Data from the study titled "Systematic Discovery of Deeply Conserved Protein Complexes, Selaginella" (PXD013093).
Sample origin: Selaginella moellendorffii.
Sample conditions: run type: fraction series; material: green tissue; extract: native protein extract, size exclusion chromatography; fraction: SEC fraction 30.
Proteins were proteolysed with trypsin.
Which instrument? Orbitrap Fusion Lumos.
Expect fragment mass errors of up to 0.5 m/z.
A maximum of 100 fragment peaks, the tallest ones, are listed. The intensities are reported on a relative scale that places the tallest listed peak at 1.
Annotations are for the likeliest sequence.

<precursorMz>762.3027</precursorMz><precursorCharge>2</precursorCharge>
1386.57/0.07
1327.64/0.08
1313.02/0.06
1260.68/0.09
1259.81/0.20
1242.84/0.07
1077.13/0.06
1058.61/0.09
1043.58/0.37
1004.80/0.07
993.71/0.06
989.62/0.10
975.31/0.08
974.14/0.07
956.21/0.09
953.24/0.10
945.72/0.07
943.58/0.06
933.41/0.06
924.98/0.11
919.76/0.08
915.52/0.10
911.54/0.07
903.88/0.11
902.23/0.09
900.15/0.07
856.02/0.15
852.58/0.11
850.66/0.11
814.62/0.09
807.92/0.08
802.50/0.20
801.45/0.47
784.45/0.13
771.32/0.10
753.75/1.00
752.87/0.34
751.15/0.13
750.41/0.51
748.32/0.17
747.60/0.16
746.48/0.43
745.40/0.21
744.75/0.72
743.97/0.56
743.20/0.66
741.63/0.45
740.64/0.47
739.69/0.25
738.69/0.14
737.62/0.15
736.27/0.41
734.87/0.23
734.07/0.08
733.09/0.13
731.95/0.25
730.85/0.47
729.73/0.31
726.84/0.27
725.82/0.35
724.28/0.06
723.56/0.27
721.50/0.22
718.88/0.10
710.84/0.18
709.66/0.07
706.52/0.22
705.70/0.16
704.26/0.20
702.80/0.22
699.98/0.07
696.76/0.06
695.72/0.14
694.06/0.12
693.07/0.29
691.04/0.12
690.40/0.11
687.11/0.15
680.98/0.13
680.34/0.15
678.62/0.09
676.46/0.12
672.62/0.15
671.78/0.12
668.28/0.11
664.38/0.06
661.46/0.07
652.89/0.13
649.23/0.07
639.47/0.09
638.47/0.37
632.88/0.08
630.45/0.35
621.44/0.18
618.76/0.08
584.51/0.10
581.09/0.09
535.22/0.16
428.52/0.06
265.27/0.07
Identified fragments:
638.47 → y6+
801.45 → y7+
1043.58 → y9+
1259.81 → y11+
630.45 → y11++
680.98 → y12++
265.27 → b2+
723.56 → b6+
943.58 → b8+
1058.61 → b9+
784.45 → y7-NH3+
911.54 → y8-H2O+
706.52 → b6-NH3+
621.44 → y6-NH3+ or y11-H2O++
753.75 → p-H2O++
639.47 → y6+ isotope
802.50 → y7+ isotope
1260.68 → y11+ isotope
Putative IDs:
1. YTSENQYGDDGM[+15.9949]K (confidence 0.98)
Mods: oxidation on M12; Monoisotopic mass: 1522.5882 Da; Intensity explained: 24%; Cleavages seen: 7 of 12; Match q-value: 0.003; Protein match: Phosphatidylinositol-specific phospholipase C X domain-containing protein (SELMODRAFT_420210, D8SBA5); Order not shown by the fragments: S3-E4, N5-Q6, D10-K13